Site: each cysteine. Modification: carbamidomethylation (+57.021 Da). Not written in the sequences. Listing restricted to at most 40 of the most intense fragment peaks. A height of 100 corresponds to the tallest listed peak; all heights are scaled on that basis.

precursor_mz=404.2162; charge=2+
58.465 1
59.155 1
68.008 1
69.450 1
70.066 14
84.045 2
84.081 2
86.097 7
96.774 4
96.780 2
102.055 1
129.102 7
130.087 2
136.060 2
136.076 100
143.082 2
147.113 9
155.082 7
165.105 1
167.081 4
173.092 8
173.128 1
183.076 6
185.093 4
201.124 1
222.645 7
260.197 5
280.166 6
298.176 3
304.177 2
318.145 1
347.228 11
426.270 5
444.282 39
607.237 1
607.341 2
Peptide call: EAYPSIK 0.98
Elemental formula: C37H58N8O12
Calculated monoisotopic mass: 806.4174 Da
Bonds covered: 5 of 6
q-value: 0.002
Protein match: Cysteine synthase (cysK, P37887)
Protein positions: 193-199
Protein's organism: Bacillus subtilis
Precursor neutral mass: 806.418 Da
Residues the ladder does not order: E1-A2
Fragment assignments: y1 (147.11); y2 (260.20); y3 (347.23); y4 (444.28); y4^2+ (222.65); y5 (607.34); y5^2+ (304.18); y1-H2O (129.10); y1-NH3 (130.09); y4-H2O (426.27); b2-H2O (183.08); a1 (102.06); a2 (173.09); internal-PS-H2O (167.08); internal-SI-CO (173.13); internal-PS (185.09); internal-SI (201.12); internal-PSI-H2O (280.17); internal-PSI (298.18); imm(P) (70.07); imm(E-H2O) (84.05); imm(K-NH3) (84.08); imm(L/I) (86.10); imm(Y) (136.08)

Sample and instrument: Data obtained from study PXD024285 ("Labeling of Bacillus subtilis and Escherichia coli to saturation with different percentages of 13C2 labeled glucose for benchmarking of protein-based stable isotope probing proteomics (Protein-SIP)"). The study covers Escherichia coli and Bacillus subtilis subsp. subtilis 6051-HGW. Experimental condition: strain: ATCC 6051; material: cells; medium: Bacillus minimal medium with glucose; treatment: glucose-2-13C labeling; dose: 0% 13C2 glucose (natural abundance). The proteins were cleaved with trypsin. Fragmentation was carried out by HCD, with Q Exactive Plus as the instrument.